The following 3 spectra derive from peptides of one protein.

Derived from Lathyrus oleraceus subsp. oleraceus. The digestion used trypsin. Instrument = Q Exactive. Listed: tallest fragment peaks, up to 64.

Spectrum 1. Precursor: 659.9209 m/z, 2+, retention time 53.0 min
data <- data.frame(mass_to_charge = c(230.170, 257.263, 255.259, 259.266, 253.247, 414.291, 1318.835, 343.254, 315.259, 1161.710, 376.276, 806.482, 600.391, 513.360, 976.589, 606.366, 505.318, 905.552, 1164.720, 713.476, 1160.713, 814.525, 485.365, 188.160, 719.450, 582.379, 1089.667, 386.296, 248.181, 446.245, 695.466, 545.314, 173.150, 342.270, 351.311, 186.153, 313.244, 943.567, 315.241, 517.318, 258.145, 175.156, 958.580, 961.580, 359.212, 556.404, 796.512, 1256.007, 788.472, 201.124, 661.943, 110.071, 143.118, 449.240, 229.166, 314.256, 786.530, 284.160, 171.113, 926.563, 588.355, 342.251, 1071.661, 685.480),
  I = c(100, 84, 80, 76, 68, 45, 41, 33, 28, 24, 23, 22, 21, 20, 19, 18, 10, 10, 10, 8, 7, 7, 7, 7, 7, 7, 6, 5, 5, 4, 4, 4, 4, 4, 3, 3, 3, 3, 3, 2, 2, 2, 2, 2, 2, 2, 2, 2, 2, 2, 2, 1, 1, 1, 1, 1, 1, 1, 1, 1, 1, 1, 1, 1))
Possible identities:
- [TMT6plex]-IAVSLTEK[TMT6plex] (near certain, 99%)
Peak annotations: 230.170: tag ion; 414.291: b2; 1318.835: parent; 343.254: b1; 315.259: a1; 376.276: y1; 806.482: y5; 600.391: b4; 513.360: b3; 976.589: y7; 606.366: y3; 505.318: y2; 905.552: y6; 713.476: b5; 814.525: b6; 485.365: a3; 719.450: y4; 582.379: b4-18; 386.296: a2; 695.466: b5-18; 943.567: b7; 258.145: internal AVS; 958.580: y7-18; 796.512: b6-18; 788.472: y5-18; 786.530: a6; 588.355: y3-18; 685.480: a5

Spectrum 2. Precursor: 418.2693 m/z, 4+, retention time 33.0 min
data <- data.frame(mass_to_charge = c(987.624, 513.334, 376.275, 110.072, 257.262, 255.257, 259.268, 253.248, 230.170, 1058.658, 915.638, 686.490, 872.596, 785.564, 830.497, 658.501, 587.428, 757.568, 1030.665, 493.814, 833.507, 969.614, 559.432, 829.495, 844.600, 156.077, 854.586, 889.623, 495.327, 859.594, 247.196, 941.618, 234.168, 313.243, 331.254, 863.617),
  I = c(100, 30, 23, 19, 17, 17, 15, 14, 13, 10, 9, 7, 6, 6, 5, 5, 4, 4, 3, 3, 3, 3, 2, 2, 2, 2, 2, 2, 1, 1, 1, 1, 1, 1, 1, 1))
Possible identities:
- [TMT6plex]-K[TMT6plex]VVSDAVHK[TMT6plex] (near certain, 99%)
Peak annotations: 987.624: b5; 513.334: y2; 376.275: y1; 110.072: Imm-H; 230.170: tag ion; 1058.658: b6; 686.490: b2; 872.596: b4; 785.564: b3; 658.501: a2; 587.428: b1; 757.568: a3; 1030.665: a6; 969.614: b5-18; 559.432: a1; 844.600: a4; 854.586: b4-18; 495.327: y2-18

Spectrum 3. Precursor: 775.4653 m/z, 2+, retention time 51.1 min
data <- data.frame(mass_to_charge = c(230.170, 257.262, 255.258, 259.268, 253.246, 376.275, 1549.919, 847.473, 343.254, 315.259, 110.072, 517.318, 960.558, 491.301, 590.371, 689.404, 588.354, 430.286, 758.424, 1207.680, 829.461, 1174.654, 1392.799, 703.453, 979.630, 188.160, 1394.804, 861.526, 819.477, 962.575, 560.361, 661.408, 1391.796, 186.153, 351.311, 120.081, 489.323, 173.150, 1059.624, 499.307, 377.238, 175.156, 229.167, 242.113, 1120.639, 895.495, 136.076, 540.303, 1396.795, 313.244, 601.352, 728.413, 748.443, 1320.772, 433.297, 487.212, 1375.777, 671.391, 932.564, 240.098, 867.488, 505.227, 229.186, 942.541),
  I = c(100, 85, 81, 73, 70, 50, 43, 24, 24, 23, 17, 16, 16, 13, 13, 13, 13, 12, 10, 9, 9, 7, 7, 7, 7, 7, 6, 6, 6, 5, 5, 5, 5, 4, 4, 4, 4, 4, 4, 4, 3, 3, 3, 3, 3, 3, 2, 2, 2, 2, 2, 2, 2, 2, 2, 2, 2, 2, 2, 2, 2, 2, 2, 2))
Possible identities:
- [TMT6plex]-ISSATSAIVDK[TMT6plex] (near certain, 99%)
Peak annotations: 230.170: tag ion; 376.275: y1; 1549.919: parent; 847.473: b7; 343.254: b1; 315.259: a1; 517.318: b3; 960.558: b8; 491.301: y2; 590.371: y3; 689.404: b5; 588.354: b4; 430.286: b2; 758.424: b6-18; 1207.680: y10; 829.461: b7-18; 1174.654: b10; 703.453: y4; 861.526: y6; 819.477: a7; 962.575: y7; 560.361: a4; 661.408: a5; 489.323: a3; 1059.624: b9; 499.307: b3-18; 1120.639: y9; 671.391: b5-18; 932.564: a8; 942.541: b8-18

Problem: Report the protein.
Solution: Low-temperature-induced 65 kDa protein (KIW84_012911, A0A9D5BIT4, Pisum sativum).

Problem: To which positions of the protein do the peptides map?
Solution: ISSATSAIVDK (826-836), IAVSLTEK (870-877), KVVSDAVHK (951-959).

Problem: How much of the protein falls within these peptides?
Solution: 3% of the sequence (28 out of 1036 residues).